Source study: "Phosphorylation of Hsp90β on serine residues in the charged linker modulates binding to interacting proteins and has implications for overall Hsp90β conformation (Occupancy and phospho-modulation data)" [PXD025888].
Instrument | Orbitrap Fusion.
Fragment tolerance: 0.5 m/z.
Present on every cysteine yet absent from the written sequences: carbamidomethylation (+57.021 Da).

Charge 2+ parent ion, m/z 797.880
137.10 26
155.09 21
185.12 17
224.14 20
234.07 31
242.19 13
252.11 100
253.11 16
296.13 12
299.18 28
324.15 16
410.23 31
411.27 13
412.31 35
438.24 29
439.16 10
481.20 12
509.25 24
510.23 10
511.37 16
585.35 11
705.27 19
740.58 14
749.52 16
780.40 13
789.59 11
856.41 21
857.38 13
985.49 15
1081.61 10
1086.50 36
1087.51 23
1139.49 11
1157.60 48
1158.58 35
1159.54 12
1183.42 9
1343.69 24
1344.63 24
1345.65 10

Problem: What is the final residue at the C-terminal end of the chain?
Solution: The residue is lysine (K).

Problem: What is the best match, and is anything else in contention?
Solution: GGHWATEGCQVLGSK(+8)
Estimated probability: 0.99

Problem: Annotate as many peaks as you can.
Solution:
155.09 → y1
242.19 → y2
299.18 → y3
412.31 → y4
511.37 → y5
856.41 → y8
985.49 → y9
1086.50 → y10
1157.60 → y11
1343.69 → y12
252.11 → b3
438.24 → b4
509.25 → b5
1183.42 → b11
137.10 → y1-H2O
1139.49 → y11-H2O
234.07 → b3-H2O
224.14 → a3
410.23 → a4
481.20 → a5
439.16 → b4 iso1
510.23 → b5 iso1
857.38 → y8 iso1
1087.51 → y10 iso1
1158.58 → y11 iso1
1344.63 → y12 iso1

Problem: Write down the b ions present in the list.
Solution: b3, b4, b5 and b11.

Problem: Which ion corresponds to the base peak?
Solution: mz=252.11; ion=b3; description=the first 3 residues (GGH), charge 1+